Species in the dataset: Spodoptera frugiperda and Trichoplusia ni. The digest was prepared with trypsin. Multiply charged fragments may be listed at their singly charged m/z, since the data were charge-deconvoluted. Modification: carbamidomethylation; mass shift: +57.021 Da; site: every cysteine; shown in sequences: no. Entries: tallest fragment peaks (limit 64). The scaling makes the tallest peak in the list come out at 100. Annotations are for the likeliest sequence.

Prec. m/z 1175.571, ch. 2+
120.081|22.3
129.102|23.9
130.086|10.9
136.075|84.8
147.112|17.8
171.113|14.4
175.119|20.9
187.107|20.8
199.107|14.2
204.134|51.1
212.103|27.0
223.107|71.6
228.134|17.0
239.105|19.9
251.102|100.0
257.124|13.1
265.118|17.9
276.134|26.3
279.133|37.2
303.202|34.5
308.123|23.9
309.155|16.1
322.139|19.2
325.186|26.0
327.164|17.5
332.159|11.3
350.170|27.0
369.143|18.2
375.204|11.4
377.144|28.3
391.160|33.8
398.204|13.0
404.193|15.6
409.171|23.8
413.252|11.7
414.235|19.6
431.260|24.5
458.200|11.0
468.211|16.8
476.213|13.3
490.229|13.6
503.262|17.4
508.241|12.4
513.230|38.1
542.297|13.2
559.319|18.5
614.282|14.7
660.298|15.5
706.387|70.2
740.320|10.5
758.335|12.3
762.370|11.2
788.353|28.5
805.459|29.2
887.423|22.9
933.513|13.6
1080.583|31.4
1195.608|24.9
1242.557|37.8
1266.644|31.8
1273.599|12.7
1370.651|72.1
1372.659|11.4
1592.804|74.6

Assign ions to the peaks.
mz,ion
147.112,y1 +K
204.134,y2 +G
303.202,y3 +V
431.260,y4 +Q
559.319,y5 +Q
706.387,y6 +F
805.459,y7 +V
933.513,y8 +Q
1080.583,y9 +F
1195.608,y10 +D
1266.644,y11 +A
1592.804,y14 +PTQ
251.102,b2 +SY
350.170,b3 +V
758.335,b7
129.102,y1-H2O
130.086,y1-NH3
187.107,y2-NH3
413.252,y4-H2O
414.235,y4-NH3
542.297,y5-NH3
332.159,b3-H2O
476.213,b5-H2O
740.320,b7-H2O
223.107,a2
171.113,int TP-CO
199.107,int TP
228.134,int QV
257.124,int QQ
265.118,int YT
276.134,int FQ
308.123,int SGY
309.155,int PTQ-H2O
322.139,int GYT
327.164,int PTQ
375.204,int FQV
391.160,int DFQ
398.204,int PTQA
404.193,int FQQ
409.171,int SGYT
490.229,int DFQV
503.262,int QVFQ
513.230,int PTQAD
660.298,int PTQADF
120.081,F immonium
136.075,Y immonium

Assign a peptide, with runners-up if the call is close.
#1 SYVSGYTPTQADFQVFQQVGK [0.99]